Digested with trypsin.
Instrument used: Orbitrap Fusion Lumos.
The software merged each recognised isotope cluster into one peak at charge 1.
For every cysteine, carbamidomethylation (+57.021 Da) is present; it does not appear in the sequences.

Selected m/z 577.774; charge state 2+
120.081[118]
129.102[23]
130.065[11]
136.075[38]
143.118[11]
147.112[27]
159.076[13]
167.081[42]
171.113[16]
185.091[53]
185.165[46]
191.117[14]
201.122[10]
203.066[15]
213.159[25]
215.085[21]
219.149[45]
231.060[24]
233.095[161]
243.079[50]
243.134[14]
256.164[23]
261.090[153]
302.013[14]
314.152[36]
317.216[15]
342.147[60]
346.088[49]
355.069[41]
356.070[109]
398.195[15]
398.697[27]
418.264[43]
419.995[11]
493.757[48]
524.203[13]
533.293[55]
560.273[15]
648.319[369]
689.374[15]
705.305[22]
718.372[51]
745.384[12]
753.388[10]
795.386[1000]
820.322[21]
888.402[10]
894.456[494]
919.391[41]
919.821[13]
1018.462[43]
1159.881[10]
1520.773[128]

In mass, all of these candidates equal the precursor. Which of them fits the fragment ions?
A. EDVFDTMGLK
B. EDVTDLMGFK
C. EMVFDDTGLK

The peptide is EMVFDDTGLK (C).

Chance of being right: 99%
Identified fragments: F immonium 120.081, y1-H2O 129.102, internal-GL-CO 143.118, y1 147.112, internal-TG 159.076, internal-GL 171.113, internal-DD-CO 203.066, internal-DD 231.060, a2 233.095, b2-H2O 243.079, b2 261.090, y3 317.216, b3-H2O 342.147, y7^2+ 398.195, y4 418.264, y5 533.293, y6 648.319, y7 795.386, b7-H2O 820.322, y8 894.456